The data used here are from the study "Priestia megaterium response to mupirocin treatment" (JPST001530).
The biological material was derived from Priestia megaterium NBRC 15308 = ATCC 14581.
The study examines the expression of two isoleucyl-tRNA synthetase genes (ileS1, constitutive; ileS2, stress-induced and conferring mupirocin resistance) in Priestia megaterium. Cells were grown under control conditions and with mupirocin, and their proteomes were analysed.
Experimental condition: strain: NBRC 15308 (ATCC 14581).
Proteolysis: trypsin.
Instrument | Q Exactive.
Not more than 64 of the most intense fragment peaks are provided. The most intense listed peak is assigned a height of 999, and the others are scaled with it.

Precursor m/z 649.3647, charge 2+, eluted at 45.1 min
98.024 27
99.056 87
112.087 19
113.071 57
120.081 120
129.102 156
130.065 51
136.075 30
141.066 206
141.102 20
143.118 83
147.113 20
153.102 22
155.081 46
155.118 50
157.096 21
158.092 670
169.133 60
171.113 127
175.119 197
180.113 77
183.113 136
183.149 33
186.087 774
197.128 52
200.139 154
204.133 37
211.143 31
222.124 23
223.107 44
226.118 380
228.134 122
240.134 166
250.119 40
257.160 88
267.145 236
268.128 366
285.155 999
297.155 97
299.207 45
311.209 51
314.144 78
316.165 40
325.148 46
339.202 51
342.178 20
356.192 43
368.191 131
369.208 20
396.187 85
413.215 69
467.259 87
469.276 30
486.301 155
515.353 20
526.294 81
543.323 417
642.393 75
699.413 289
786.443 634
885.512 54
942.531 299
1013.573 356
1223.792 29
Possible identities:
1. NAVAGVSGVGPLTR - firm
PTMs: none | Formula: C55H96N18O18 | Precursor error: -0.1 ppm | Intensity explained: 72% | Bonds covered: 10 of 13 | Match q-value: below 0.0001 | Source protein: 3-oxoacyl-[acyl-carrier-protein] synthase 2 (fabF, A0A0B6AMI2) | Location: 27-40 | Species: Priestia megaterium | Residues the ladder does not order: N1-A2, P11-T13
Annotated peaks:
mz,ion
112.087,imm. R-NH3
129.102,int GV-CO
143.118,int AV-CO
155.081,int GP
157.096,int GV
158.092,a2
171.113,int AV
175.119,y1
183.149,int PL-CO
186.087,b2
211.143,int PL
228.134,int VAG
257.160,a3
267.145,b3-H2O
268.128,b3-NH3
285.155,b3
356.192,b4
396.187,b5-NH3
413.215,b5
469.276,y4-NH3
486.301,y4
526.294,y5-NH3
543.323,y5
642.393,y6
699.413,y7
786.443,y8
885.512,y9
942.531,y10
1013.573,y11